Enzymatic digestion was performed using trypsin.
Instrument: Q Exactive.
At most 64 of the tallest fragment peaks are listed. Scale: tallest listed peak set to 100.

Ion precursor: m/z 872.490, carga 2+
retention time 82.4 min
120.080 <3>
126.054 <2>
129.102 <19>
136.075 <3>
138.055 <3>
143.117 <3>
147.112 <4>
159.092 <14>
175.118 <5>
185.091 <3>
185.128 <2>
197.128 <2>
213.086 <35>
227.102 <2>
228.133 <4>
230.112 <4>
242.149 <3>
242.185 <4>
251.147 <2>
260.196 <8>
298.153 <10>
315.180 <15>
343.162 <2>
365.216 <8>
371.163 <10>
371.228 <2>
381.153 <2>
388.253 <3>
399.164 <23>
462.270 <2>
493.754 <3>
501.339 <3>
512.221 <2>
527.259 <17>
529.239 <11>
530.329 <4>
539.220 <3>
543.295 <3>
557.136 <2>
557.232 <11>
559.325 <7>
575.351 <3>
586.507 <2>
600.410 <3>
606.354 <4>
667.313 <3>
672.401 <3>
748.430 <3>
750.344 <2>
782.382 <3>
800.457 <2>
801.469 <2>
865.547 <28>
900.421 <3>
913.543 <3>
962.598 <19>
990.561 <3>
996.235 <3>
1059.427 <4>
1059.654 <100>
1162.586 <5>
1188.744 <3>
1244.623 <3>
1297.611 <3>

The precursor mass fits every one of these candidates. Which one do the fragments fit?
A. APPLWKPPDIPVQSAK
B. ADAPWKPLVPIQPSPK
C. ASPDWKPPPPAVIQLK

ASPDWKPPPPAVIQLK, labeled C.

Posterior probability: 99%
Assignments:
147.112 y1
260.196 y2
388.253 y3
501.339 y4
600.410 y5
865.547 y8
962.598 y9
1059.654 y10
530.329 y10^2
557.232 b5
782.382 b7
129.102 y1-H2O
242.185 y2-H2O
371.228 y3-NH3
539.220 b5-H2O
667.313 b6-H2O
228.133 a3
529.239 a5
185.091 internal SP
213.086 internal PD
242.149 internal IQ
315.180 internal WK
365.216 internal PPAV
399.164 internal PDW
462.270 internal PPPAV
527.259 internal PDWK
559.325 internal PPPPAV
575.351 internal PPPAVI
606.354 internal PPAVIQ
159.092 imm. W